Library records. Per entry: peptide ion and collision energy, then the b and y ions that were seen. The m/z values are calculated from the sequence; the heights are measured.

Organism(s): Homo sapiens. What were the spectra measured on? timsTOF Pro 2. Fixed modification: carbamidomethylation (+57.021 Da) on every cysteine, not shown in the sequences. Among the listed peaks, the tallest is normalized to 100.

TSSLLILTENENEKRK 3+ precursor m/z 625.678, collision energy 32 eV
431.309 45 y3
502.287 28 b5
574.289 58 y9++
630.831 50 y10++
674.394 29 y5
687.373 100 y11++
728.455 32 b7
743.915 64 y12++
800.457 58 y13++
803.437 30 y6
843.973 61 y14++
917.480 38 y7
1046.522 10 y8
1147.570 20 y9
1260.654 19 y10
1486.822 17 y12

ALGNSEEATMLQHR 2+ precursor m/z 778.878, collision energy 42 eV
242.150 41 b3
312.178 88 y2
356.193 26 b4
440.236 100 y3
443.225 56 b5
553.320 59 y4
572.267 44 b6
684.361 49 y5
701.310 32 b7
772.347 49 b8
785.409 87 y6
856.446 78 y7
985.488 71 y8
1004.435 29 b10
1114.531 39 y9
1117.519 33 b11
1201.563 13 y10
1245.578 37 b12
1315.606 44 y11
1372.627 18 y12
1382.637 44 b13
1485.711 30 y13

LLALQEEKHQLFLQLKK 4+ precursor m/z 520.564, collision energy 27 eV
509.326 89 y8++
629.434 45 y5
641.903 67 y10++
706.425 67 y11++
770.946 67 y12++
776.503 60 y6
834.975 84 y13++
889.587 25 y7
891.517 100 y14++
927.036 66 y15++
1017.646 74 y8
1154.704 19 y9

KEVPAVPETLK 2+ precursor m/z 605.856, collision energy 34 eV
260.197 15 y2
357.213 17 b3
361.245 12 y3
490.287 16 y4
525.303 8 b5
587.340 25 y5
624.372 15 b6
686.408 20 y6
757.445 27 y7
850.467 18 b8
854.498 100 y8
951.515 14 b9
953.567 19 y9
1064.599 2 b10
1082.609 11 y10

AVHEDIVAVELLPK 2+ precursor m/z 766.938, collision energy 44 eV
244.166 48 y2
308.172 70 b3
357.250 76 y3
437.214 48 b4
470.334 69 y4
552.241 57 b5
599.376 100 y5
665.325 66 b6
764.394 65 b7
769.482 91 y7
835.431 63 b8
868.550 43 y8
934.499 30 b9
981.634 37 y9
1063.542 60 b10
1096.661 44 y10
1176.626 38 b11
1225.704 21 y11
1289.710 62 b12

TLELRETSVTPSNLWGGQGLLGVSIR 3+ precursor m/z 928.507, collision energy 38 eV
375.235 84 y3
474.303 68 y4
528.812 72 y11++
531.325 98 y5
613.367 43 b5
621.851 76 y12++
644.409 72 y6
678.393 63 y13++
714.870 53 b13++
742.409 8 b6
757.493 14 y7
771.412 100 b14++
814.515 77 y8
827.457 65 y16++
843.457 51 b7
864.452 57 b15++
877.981 55 y17++
892.963 46 b16++
930.489 44 b8
942.573 61 y9
985.503 81 b18++
999.595 41 y10
1014.013 73 b19++
1029.557 50 b9
1056.616 50 y11
1070.555 43 b20++
1127.097 38 b21++
1130.605 39 b10
1155.608 46 b22++
1205.142 48 b23++
1242.695 64 y12
1314.690 43 b12
1428.733 15 b13
1541.817 8 b14
1556.854 17 y15

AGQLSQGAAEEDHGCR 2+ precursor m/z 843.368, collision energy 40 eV
257.124 100 b3
370.208 100 b4
392.171 80 y3
457.241 39 b5
529.230 53 y4
585.299 73 b6
642.321 77 b7
644.257 81 y5
713.358 50 b8
773.299 57 y6
784.395 54 b9
902.342 60 y7
913.437 50 b10
973.379 68 y8
1044.416 38 y9
1101.438 53 y10
1229.496 38 y11
1316.528 43 y12
1429.612 64 y13

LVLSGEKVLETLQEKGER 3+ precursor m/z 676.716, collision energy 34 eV
213.160 20 b2
373.693 54 y6++
413.276 53 b4
413.755 70 b8++
430.235 46 y7++
470.297 66 b5
480.759 31 y8++
489.278 60 y4
534.819 60 b10++
618.321 51 y5
651.357 99 y11++
715.404 100 y12++
727.435 59 b7
746.379 94 y6
779.925 44 y13++
808.436 89 y14++
826.503 55 b8
851.952 96 y15++
859.463 26 y7
908.494 72 y16++
927.515 57 b17++
939.587 42 b9
958.028 41 y17++
960.511 34 y8
1068.630 87 b10
1089.553 48 y9
1169.678 29 b11
1202.638 64 y10
1282.762 47 b12
1301.706 31 y11